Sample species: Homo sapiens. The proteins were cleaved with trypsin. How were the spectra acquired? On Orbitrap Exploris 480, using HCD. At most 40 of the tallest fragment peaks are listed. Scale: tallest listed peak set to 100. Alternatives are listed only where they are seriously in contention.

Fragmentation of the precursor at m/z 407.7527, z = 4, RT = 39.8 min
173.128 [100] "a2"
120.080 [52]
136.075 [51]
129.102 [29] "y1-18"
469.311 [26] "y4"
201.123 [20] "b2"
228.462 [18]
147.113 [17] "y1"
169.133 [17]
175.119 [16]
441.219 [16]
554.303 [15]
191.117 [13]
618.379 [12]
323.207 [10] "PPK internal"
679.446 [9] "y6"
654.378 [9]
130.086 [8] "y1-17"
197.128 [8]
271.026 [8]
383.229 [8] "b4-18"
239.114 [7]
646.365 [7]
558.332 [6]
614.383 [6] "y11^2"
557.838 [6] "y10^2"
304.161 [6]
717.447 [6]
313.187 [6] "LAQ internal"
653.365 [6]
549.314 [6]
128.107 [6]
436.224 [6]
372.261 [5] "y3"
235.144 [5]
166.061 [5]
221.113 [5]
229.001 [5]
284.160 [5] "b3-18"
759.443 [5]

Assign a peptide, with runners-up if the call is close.
TVTVLAQVHPIPPKK
How sure: 99%